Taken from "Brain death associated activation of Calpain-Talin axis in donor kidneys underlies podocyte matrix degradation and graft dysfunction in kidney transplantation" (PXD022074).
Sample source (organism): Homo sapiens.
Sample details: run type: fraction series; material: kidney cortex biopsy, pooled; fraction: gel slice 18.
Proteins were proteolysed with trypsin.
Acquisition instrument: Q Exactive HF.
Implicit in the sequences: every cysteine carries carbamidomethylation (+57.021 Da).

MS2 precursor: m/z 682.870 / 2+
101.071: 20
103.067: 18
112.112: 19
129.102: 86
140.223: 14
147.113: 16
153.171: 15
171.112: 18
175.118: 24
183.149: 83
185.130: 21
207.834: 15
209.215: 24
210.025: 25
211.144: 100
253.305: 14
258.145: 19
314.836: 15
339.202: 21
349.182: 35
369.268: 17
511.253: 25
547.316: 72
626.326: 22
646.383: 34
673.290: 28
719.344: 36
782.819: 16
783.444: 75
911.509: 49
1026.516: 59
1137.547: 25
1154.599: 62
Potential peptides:
1. (+26)-LAQDGAHVVVSSR, 0.60
Annotation:
175.118: y1 +R
349.182: y3 +SS
547.316: y5 +VV
646.383: y6 +V
783.444: y7 +H
911.509: y9 +GA
1026.516: y10 +D
1154.599: y11 +Q
211.144: b2 +(+26)-LA
339.202: b3 +Q
511.253: b5 +DG
719.344: b7 +AH
1137.547: y11-NH3
112.112: a1
183.149: a2
101.071: immonium Q